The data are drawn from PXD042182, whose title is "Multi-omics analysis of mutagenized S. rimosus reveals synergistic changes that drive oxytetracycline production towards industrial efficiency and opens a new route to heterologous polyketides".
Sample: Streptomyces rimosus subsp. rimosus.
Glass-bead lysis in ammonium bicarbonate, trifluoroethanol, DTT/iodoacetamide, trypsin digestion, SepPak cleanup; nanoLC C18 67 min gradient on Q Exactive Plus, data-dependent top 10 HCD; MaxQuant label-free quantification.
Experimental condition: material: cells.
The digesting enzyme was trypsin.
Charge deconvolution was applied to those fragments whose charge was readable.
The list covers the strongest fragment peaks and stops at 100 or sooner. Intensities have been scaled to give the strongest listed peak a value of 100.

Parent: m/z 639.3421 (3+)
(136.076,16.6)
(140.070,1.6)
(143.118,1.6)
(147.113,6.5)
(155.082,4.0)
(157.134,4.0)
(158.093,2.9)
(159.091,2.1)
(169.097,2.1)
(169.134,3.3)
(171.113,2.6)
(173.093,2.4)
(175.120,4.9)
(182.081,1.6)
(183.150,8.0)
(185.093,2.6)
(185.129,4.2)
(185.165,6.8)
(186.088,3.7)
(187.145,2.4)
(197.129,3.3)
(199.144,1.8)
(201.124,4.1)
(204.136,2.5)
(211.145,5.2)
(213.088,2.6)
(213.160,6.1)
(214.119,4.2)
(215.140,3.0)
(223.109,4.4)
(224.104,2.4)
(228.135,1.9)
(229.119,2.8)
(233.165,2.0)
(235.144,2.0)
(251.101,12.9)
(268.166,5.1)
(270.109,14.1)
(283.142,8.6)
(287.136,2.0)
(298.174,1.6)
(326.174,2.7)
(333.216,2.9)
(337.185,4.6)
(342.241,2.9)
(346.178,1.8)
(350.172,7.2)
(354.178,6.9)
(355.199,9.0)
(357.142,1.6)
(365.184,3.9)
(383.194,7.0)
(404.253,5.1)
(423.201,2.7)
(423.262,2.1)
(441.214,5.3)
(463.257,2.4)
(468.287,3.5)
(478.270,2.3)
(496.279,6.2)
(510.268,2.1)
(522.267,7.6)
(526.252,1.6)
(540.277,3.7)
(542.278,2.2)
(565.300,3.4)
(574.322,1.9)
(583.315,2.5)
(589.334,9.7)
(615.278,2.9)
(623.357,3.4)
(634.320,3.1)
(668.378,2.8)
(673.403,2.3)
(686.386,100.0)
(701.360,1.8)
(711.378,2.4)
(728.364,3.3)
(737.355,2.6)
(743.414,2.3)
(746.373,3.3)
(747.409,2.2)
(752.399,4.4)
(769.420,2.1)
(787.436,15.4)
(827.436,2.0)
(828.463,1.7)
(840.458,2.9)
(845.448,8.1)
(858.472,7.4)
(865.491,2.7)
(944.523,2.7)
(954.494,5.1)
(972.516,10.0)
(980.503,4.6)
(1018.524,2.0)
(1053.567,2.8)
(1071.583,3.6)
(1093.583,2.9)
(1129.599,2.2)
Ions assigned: 147.113 [y1], 333.216 [y3], 404.253 [y4], 589.334 [y6], 686.386 [y7], 787.436 [y8], 858.472 [y9], 972.516 [y10], 1071.583 [y11], 270.109 [b3], 383.194 [b4], 496.279 [b5], 583.315 [b6], 746.373 [b7], 845.448 [b8], 944.523 [b9], 1129.599 [b11], 668.378 [y7-H2O], 769.420 [y8-H2O], 840.458 [y9-H2O], 1053.567 [y11-H2O], 365.184 [b4-H2O], 478.270 [b5-H2O], 565.300 [b6-H2O], 728.364 [b7-H2O], 827.436 [b8-H2O], 355.199 [a4], 468.287 [a5], 155.082 [int(GP)], 158.093 [int(NA-CO)], 173.093 [int(AT)], 183.150 [int(PL-CO)], 186.088 [int(NA)], 199.144 [int(VV)], 201.124 [int(LS)], 211.145 [int(PL)], 214.119 [int(VN)], 268.166 [int(GPL)], 283.142 [int(PGQ)], 287.136 [int(NAT)], 350.172 [int(SYV)], 354.178 [int(PGQA)], 441.214 [int(PGQAS)], 463.257 [int(LSYV)], 540.277 [int(PGQASV)], 574.322 [int(PLLSY)], 136.076 [Y immonium]
Proposed sequence: DGPLLSYVVNATPGQASVK - high
Modified residues: none
Mass error: -0.3 ppm
Share of listed intensity explained: 67%
Backbone bonds with an ion: 14 of 18
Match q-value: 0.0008
Protein match: Thermophilic serine proteinase (SRIMR7_31970, A0ABY3Z8Z8)
Residues: 47-65
Neutral mass: 1915.004 Da
Cleavage: one end was not made by the enzyme